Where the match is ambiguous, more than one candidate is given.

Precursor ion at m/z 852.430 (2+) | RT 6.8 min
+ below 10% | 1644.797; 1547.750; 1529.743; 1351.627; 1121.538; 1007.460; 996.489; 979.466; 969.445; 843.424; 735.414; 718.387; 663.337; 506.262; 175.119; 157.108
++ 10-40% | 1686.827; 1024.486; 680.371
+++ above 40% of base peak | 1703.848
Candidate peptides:
- RPVPVADC[Carbamidomethyl]EPPPVDR - 0.90
Mods: carbamidomethylation on C8
Elemental formula: C73H118N22O23S
Neutral mass: 1702.845 Da
Fragment annotation: y1-H2O 157.108, y1 175.119, PPPVD internal 506.262, y6 680.371, b7-NH3 718.387, b7 735.414, p-H2O++ 843.424, y8 969.445, a9 996.489, b9-NH3 1007.460, b9 1024.486, b10 1121.538, y12 1351.627, b14 1529.743, y14 1547.750, p 1703.848

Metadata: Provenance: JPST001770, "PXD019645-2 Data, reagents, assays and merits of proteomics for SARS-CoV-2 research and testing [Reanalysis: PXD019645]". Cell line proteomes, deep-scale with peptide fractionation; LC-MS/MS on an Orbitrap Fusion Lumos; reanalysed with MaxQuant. Protease for the digest: trypsin. The instrument was Orbitrap Fusion Lumos.